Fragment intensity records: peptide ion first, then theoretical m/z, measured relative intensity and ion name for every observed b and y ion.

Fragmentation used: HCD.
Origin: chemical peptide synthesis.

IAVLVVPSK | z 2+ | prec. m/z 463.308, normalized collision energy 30
147.113	57	y1
185.128	88	b2
284.197	23	b3
331.198	100	y3
430.266	23	y4
529.334	46	y5
642.419	40	y6
741.487	48	y7
812.524	27	y8

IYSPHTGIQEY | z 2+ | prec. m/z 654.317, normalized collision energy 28
182.081	64	y1
277.155	58	b2
311.124	12	y2
364.187	18	b3
439.182	8	y3
499.259	7	b9 2+
563.780	6	b10 2+
598.298	6	b5
710.336	8	y6
756.367	18	b7
847.394	60	y7
869.452	28	b8
944.447	53	y8
997.510	54	b9
1031.479	100	y9
1126.553	27	b10
1194.543	36	y10

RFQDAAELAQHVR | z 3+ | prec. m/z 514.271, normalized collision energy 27
175.119	15	y1
206.127	8	y3 2+
216.621	1	b3 2+
270.156	6	y4 2+
274.135	5	b4 2+
274.187	14	y2
304.177	2	b2
305.675	22	y5 2+
309.653	13	b5 2+
345.172	12	b6 2+
362.217	36	y6 2+
409.693	18	b7 2+
411.246	36	y3
426.738	11	y7 2+
432.235	4	b3
462.257	7	y8 2+
466.235	14	b8 2+
497.775	10	y9 2+
501.754	8	b9 2+
539.305	65	y4
547.262	33	b4
555.289	1	y10 2+
565.783	1	b10 2+
610.342	93	y5
618.299	40	b5
634.313	13	b11 2+
683.847	7	b12 2+
689.337	53	b6
692.852	1	y12 2+
723.426	37	y6
818.379	100	b7
852.469	17	y7
923.506	6	y8
931.463	19	b8
994.543	1	y9
1002.500	9	b9
1130.559	6	b10

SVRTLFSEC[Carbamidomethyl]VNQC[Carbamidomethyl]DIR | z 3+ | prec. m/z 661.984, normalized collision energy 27
175.119	23	y1
187.108	4	b2
288.203	30	y2
343.209	4	b3
346.163	3	y5 2+
403.185	9	y6 2+
403.230	8	y3
460.745	9	b8 2+
532.734	10	y8 2+
540.761	7	b9 2+
557.341	16	b5
563.261	30	y4
590.295	3	b10 2+
647.316	3	b11 2+
691.319	34	y5
704.409	36	b6
711.346	6	b12 2+
791.441	22	b7
805.362	100	y6
904.431	29	y7
905.417	12	b15 2+
920.484	50	b8
1064.461	19	y8
1080.514	35	b9
1179.583	8	b10
1193.504	3	y9
1293.626	4	b11

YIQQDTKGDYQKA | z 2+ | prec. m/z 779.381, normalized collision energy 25
218.150	51	y2
277.155	27	b2
346.208	10	y3
405.211	34	y7 2+
405.213	34	b3
509.272	27	y4
533.272	9	b4
577.278	3	y10 2+
606.780	2	b10 2+
624.299	8	y5
641.307	100	y11 2+
648.299	16	b5
670.810	9	b11 2+
681.320	24	y6
697.849	27	y12 2+
734.857	36	b12 2+
749.346	7	b6
809.415	8	y7
877.441	7	b7
910.463	26	y8
934.463	2	b8
1025.490	23	y9
1049.490	27	b9
1153.548	31	y10
1212.553	12	b10
1281.607	20	y11
1340.612	36	b11

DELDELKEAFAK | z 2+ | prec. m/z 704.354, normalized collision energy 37
147.113	27	y1
218.150	28	y2
245.077	100	b2
347.200	1	y6 2+
358.161	27	b3
365.218	14	y3
403.742	3	y7 2+
436.255	19	y4
468.263	2	y8 2+
473.188	8	b4
525.777	8	y9 2+
565.298	23	y5
582.319	7	y10 2+
602.230	8	b5
646.840	3	y11 2+
693.393	26	y6
715.314	4	b6
806.477	16	y7
843.409	1	b7
935.520	13	y8
972.452	5	b8
1043.489	4	b9
1050.547	19	y9
1163.631	5	y10